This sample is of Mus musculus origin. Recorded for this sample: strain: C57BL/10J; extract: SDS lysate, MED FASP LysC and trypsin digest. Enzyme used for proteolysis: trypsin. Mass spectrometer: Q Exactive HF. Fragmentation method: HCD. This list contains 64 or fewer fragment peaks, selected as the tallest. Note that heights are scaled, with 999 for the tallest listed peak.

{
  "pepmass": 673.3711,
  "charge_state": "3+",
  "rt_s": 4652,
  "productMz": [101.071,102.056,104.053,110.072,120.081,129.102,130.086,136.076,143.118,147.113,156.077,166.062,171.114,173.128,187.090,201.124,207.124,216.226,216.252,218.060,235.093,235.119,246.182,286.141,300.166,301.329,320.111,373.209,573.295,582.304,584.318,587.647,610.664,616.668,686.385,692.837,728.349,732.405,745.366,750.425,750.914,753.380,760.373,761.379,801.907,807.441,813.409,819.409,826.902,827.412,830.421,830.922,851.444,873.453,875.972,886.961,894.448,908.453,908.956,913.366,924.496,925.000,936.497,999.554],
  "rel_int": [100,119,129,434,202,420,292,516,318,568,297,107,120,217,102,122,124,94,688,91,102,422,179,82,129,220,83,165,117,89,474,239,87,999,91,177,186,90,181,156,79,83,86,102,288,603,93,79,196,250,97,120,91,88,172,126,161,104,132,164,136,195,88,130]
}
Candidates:
* GLPHNEIAAQICRQAGLVK [confident]
Modifications: none; Calculated monoisotopic mass: 2017.0891 Da; Error: +1.2 ppm; Intensity explained: 46%; Backbone bonds with an ion: 8 of 18; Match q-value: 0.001; Precursor neutral mass: 2017.091 Da
Marked peaks:
m/z 147.113: y1
m/z 246.182: y2
m/z 750.425: y14++
m/z 807.441: y15++
m/z 875.972: y16++
m/z 584.318: y16+++
m/z 924.496: y17++
m/z 616.668: y17+++
m/z 171.114: b2
m/z 801.907: b15++
m/z 830.421: b16++
m/z 886.961: b17++
m/z 936.497: b18++
m/z 129.102: y1-H2O
m/z 130.086: y1-NH3
m/z 143.118: a2
m/z 101.071: imm Q
m/z 102.056: imm E
m/z 110.072: imm H
m/z 830.922: b16++ M+1
m/z 925.000: y17++ M+1